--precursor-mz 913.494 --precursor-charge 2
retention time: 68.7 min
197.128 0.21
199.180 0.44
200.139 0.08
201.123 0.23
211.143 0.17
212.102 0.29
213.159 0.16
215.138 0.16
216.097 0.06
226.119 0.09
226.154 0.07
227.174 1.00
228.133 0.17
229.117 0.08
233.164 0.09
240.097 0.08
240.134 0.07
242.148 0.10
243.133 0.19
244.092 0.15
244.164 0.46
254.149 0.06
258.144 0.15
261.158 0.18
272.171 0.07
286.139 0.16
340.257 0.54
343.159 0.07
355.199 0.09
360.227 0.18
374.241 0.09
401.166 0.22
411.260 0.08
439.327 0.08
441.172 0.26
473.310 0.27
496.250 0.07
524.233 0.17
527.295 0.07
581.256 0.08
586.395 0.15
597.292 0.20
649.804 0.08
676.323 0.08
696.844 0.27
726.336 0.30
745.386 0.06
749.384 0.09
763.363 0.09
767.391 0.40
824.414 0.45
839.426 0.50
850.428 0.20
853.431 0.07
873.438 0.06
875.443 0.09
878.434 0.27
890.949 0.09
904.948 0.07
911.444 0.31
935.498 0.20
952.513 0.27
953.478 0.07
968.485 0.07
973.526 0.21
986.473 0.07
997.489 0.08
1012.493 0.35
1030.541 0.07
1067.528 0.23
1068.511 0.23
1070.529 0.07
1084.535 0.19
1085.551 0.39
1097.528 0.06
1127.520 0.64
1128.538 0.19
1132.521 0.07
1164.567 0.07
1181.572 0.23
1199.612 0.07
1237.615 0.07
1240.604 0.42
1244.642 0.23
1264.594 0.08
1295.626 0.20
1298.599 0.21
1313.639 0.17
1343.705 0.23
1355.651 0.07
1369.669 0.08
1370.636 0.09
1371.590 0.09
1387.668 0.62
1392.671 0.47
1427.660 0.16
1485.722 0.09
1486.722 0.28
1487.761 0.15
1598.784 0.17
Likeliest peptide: LLIVFIDTSGPPEAEPK (90%)
Modifications: none | Formula: C85H136N18O26 | Theoretical neutral mass: 1824.9873 Da | Share of listed intensity explained: 37% | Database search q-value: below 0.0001 | Protein: Exportin-1 (PTTT1_LOCUS33300, A0A8J9X6S1) | Location: 769-785 | Taxon: Phaeodactylum tricornutum | Observed mass: 1824.973 Da | Order not fixed by the main ion series: P11-E15, P16-K17
Annotated peaks: b2 (227.174), y11 (1127.520), y13 (1387.668), b3 (340.257), y2 (244.164), y8 (824.414), a2 (199.180), y12 (1240.604), y7 (767.391), y10 (1012.493), y9 (911.444), LIVF internal (473.310), IVF internal (360.227), PPEAE internal (524.233), b5 (586.395), y3-H2O (355.199), y7-H2O (749.384), y13-NH3 (1370.636), y13-H2O (1369.669), b4 (439.327), y2-H2O (226.154), TSGP internal (343.159)
Another precursor seems to contribute: LTDGFTDELASPVPNNDILETSYAR (3+), giving b2 (215.138), y4 (496.250), y6 (726.336), y7 (839.426), y8 (952.513), y9 (1067.528), y10 (1181.572), y11 (1295.626), y12 (1392.671)

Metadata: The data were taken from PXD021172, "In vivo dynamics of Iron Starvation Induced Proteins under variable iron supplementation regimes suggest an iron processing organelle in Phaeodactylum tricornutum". Sampled organism(s): Phaeodactylum tricornutum. Recorded for this sample: material: cells. Protein digestion was performed with trypsin. Data acquired on Q Exactive Plus.